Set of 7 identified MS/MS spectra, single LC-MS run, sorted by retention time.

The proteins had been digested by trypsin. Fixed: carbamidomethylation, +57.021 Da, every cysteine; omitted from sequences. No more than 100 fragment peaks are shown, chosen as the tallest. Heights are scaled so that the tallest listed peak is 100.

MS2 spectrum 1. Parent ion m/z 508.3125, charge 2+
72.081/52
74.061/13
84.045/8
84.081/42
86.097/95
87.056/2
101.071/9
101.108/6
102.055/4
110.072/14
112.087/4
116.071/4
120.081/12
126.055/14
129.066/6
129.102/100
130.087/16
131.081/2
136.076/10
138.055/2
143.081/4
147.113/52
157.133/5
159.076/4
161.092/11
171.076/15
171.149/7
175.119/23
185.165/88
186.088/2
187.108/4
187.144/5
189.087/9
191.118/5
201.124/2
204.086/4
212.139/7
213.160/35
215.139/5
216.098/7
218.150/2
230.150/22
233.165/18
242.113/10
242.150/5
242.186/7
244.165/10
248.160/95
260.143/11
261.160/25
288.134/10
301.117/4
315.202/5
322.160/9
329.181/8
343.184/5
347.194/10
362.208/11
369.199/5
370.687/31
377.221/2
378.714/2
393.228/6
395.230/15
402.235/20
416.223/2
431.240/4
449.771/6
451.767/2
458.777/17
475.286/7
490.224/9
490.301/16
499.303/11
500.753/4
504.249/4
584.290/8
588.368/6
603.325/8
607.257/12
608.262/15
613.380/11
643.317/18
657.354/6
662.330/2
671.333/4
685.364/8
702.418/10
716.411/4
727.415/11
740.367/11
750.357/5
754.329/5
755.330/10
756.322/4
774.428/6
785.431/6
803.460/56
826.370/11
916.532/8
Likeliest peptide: VLTNLKAEK
How sure: near certain
Next best: none close
Error: +3.1 ppm
Explained intensity: 49%
Bond coverage: 7 of 8
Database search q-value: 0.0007
Neutral mass: 1014.610 Da
Order not shown by the fragments: A7-E8
Peak annotations:
129.102: y1-H2O
86.097: immonium L/I
185.165: a2
803.460: y7
147.113: y1
72.081: immonium V
84.081: immonium K-NH3
213.160: b2
402.235: y7^2+
458.777: y8^2+
130.087: y1-NH3
74.061: immonium T
499.303: parent-H2O^2+
702.418: y6
347.194: y3
329.181: y3-H2O
84.045: immonium E-H2O
916.532: y8
475.286: y4
101.108: immonium K
588.368: y5
449.771: y8-H2O^2+
393.228: y7-H2O^2+
102.055: immonium E
87.056: immonium N

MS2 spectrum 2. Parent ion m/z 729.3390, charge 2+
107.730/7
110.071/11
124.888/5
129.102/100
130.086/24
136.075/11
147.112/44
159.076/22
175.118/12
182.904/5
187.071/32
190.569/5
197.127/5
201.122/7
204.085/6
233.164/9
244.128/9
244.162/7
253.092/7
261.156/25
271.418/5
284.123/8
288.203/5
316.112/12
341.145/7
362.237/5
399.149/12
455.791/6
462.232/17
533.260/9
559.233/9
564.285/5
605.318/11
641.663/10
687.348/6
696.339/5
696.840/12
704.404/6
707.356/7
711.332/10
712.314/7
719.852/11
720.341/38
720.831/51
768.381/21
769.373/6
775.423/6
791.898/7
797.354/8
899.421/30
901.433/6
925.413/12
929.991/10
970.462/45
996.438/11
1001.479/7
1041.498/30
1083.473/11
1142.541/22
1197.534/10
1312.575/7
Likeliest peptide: DAETAAMYENSKK
How sure: very likely
Next best: none close
Error: +8.9 ppm
Explained intensity: 50%
Bond coverage: 9 of 12
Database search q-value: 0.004
Neutral mass: 1456.663 Da
Order not shown by the fragments: D1-A2, E9-N10, S11-K12
Peak annotations:
129.102: y1-H2O
970.462: y8
147.112: y1
187.071: b2
1041.498: y9
899.421: y7
130.086: y1-NH3
159.076: a2
1142.541: y10
768.381: y6
399.149: b4-H2O
316.112: b3
136.075: immonium Y
605.318: y5
244.128: internal-TAA
559.233: b6
362.237: y3

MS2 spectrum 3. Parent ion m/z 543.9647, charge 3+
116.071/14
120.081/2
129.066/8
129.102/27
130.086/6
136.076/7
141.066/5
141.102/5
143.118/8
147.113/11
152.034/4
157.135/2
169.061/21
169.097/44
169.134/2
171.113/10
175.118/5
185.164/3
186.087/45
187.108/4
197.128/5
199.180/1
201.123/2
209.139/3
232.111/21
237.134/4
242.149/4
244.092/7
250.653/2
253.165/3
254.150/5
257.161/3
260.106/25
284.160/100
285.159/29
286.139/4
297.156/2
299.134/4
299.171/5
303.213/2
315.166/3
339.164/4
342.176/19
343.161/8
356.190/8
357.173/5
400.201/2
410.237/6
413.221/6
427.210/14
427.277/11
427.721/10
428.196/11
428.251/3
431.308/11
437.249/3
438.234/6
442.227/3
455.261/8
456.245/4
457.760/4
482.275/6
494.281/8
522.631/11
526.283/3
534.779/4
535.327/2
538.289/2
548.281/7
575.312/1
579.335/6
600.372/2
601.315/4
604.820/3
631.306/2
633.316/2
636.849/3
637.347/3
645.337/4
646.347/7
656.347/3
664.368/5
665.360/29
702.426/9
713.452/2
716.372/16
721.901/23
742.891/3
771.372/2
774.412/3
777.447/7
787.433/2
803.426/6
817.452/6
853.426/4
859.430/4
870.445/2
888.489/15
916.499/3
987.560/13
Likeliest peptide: IRPDYAHIELM[Oxidation]KK
How sure: very likely
Next best: none close
Error: +0.9 ppm
Explained intensity: 16%
Bond coverage: 8 of 12
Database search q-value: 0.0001
Neutral mass: 1628.872 Da
Order not shown by the fragments: I1-D4, M11-K12
Peak annotations:
129.102: y1-H2O
716.372: b6
147.113: y1
522.631: parent-CH4SO^3+
136.076: immonium Y
548.281: b9^2+
777.447: y6
130.086: y1-NH3
482.275: b4
175.118: b3-H2O^2+
664.368: y5
645.337: b5
457.760: y7^2+
853.426: b7
604.820: b10^2+
253.165: b2-NH3
600.372: y5-CH4SO
713.452: y6-CH4SO
535.327: y4
538.289: parent-NH3^3+

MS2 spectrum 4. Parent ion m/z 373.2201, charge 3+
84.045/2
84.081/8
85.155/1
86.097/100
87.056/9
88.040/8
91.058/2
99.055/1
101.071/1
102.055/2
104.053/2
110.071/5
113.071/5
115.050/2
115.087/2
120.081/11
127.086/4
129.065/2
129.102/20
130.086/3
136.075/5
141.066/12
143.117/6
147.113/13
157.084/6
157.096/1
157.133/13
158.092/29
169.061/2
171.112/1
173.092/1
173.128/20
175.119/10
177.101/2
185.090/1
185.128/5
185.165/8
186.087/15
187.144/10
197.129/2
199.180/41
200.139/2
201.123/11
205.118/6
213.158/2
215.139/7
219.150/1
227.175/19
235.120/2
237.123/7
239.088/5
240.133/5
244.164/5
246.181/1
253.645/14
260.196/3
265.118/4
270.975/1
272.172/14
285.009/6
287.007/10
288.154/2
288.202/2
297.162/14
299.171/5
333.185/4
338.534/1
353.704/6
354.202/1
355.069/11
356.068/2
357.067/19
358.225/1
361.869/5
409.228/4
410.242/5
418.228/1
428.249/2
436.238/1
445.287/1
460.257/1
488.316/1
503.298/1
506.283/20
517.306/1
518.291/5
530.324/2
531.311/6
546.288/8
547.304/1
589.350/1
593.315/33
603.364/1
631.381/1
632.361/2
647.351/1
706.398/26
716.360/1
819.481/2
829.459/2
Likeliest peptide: NAIIISPHPR
How sure: near certain
Next best: none close
Error: -1.7 ppm
Explained intensity: 60%
Bond coverage: 8 of 9
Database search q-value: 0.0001
Neutral mass: 1116.638 Da
Order not shown by the fragments: N1-A2
Peak annotations:
86.097: immonium L/I
199.180: internal-II-CO
593.315: y5
158.092: a2
706.398: y6
173.128: internal-IS-CO
506.283: y4
227.175: internal-II
186.087: b2
297.162: y5^2+
253.645: y4^2+
272.172: y2
157.133: internal-AI-CO
201.123: internal-IS
175.119: y1
87.056: a1
353.704: y6^2+
205.118: y3^2+
299.171: b3
185.128: internal-AI
410.242: y7^2+
110.071: immonium H
409.228: y3
829.459: b8-NH3
819.481: y7
235.120: internal-PH
169.061: b2-NH3
288.154: y5-H2O^2+
157.096: internal-SP-CO
185.090: internal-SP

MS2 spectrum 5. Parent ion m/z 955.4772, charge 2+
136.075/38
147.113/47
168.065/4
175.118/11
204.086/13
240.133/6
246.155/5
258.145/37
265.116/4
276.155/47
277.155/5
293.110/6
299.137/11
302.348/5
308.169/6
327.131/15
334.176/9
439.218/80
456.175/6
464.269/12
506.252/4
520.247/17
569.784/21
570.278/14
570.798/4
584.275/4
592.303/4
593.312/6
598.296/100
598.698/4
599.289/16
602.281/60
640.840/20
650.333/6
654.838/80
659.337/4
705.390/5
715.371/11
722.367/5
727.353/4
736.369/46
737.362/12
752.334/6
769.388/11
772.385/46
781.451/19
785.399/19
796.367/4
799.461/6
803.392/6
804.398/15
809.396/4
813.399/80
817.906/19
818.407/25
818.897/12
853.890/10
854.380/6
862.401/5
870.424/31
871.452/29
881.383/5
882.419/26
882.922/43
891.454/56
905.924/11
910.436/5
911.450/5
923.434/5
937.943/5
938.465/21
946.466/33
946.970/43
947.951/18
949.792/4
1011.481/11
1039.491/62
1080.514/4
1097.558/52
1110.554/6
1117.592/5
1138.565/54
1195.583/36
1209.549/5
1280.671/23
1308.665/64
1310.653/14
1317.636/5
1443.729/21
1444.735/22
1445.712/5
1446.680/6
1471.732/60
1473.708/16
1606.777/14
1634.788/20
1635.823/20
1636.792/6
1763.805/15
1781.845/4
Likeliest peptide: VAHREGYPEVGLYYEK
How sure: near certain
Next best: none close
Error: +1.5 ppm
Explained intensity: 77%
Bond coverage: 15 of 15
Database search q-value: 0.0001
Neutral mass: 1908.940 Da
Order not shown by the fragments: none
Peak annotations:
598.296: b11^2+
654.838: b12^2+
439.218: y3
813.399: b7
1308.665: b12
1039.491: b9
1471.732: b13
602.281: y4
1138.565: b10
1097.558: y9
147.113: y1
276.155: y2
772.385: y6
736.369: b13^2+
882.922: b15^2+ iso1
946.970: parent-NH3^2+
136.075: immonium Y
258.145: y2-H2O
1195.583: b11
946.466: parent-H2O^2+
870.424: y14^2+
871.452: y7
882.419: b15^2+
818.407: b14^2+ iso1
1280.671: a12
1444.735: a13 iso1
1443.729: a13
569.784: b10^2+
1634.788: b14
817.906: b14^2+
785.399: a7
520.247: b9^2+
327.131: internal-YY
464.269: b4
715.371: y5
299.137: internal-YY-CO
905.924: y15^2+
334.176: internal-GLY
293.110: internal-YE
593.312: b5
1446.680: y12
456.175: internal-YYE
308.169: b3
650.333: b6
277.155: internal-LY
1317.636: y11
910.436: b8
659.337: internal-PEVGLY
727.353: b13-H2O^2+
809.396: b14-NH3^2+
1080.514: y9-NH3
584.275: y4-H2O
265.116: internal-YE-CO
796.367: b7-NH3

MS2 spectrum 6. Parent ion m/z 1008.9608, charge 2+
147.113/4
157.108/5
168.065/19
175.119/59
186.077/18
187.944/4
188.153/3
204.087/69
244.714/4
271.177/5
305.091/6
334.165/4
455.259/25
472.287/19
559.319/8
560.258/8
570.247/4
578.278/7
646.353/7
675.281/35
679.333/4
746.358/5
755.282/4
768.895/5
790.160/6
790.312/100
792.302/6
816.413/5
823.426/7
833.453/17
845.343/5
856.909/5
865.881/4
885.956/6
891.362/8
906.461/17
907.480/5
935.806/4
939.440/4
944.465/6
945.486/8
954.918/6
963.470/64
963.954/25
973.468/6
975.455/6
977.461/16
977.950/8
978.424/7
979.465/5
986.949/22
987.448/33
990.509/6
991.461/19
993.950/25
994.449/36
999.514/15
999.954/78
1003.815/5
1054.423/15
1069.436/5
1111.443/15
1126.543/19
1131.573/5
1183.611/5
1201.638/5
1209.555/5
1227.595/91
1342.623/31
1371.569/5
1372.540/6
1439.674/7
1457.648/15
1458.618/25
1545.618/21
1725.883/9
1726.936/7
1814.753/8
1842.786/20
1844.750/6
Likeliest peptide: SGCVRDDTYGPYSSPSLR
How sure: near certain
Next best: none close
Error: +3.1 ppm
Explained intensity: 50%
Bond coverage: 11 of 17
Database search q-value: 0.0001
Neutral mass: 2015.907 Da
Order not shown by the fragments: S1-C3, V4-R5, P11-Y12, P15-L17
Peak annotations:
790.312: b7
1227.595: y11
999.954: parent-H2O^2+
175.119: y1
675.281: b6
1342.623: y12
455.259: y4-NH3
1545.618: b14
1842.786: b17
472.287: y4
1126.543: y10
906.461: y8
1054.423: b9
1111.443: b10
1457.648: y13
560.258: b5
559.319: y5
945.486: y9-H2O
891.362: b8
646.353: y6
305.091: b3
1371.569: b12
157.108: y1-H2O
856.909: y15^2+
271.177: y2-NH3

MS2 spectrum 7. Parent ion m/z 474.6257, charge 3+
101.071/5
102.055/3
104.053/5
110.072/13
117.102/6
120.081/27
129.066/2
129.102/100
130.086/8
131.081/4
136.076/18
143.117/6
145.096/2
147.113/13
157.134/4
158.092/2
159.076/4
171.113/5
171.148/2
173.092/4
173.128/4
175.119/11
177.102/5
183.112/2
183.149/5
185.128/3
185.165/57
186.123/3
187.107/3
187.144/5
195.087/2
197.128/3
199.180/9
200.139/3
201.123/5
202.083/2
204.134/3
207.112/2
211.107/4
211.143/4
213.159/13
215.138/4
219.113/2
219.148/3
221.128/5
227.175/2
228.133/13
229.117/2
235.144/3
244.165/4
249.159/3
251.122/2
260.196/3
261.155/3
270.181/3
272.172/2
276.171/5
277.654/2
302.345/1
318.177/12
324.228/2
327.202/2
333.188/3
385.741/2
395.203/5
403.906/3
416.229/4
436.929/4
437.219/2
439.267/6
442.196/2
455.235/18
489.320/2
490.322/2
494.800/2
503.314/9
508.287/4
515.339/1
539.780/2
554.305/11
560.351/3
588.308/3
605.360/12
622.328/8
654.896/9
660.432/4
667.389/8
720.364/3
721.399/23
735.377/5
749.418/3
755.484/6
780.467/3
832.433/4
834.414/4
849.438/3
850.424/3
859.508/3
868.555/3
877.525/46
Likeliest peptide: LVGFKPIIVHGGGK
How sure: near certain
Next best: none close
Error: -0.1 ppm
Explained intensity: 62%
Bond coverage: 13 of 13
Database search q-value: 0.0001
Neutral mass: 1420.855 Da
Order not shown by the fragments: none
Peak annotations:
129.102: y1-H2O
185.165: a2
877.525: y9
120.081: immonium F
455.235: y5
110.072: immonium H
213.159: b2
147.113: y1
318.177: y4
605.360: y12^2+
554.305: y6
503.314: y10^2+
654.896: y13^2+
199.180: internal-II-CO
130.086: y1-NH3
667.389: y7
755.484: b7
439.267: y9^2+
183.149: internal-PI-CO
276.171: internal-FK
436.929: y13^3+
211.143: internal-PI
131.081: y3^2+
204.134: y2
403.906: y12^3+
270.181: b3
780.467: y8
560.351: internal-PIIVH
261.155: y3
187.107: y2-NH3
186.123: y2-H2O
277.654: y6^2+
195.087: internal-HG
227.175: internal-II
324.228: internal-PII
494.800: y10-NH3^2+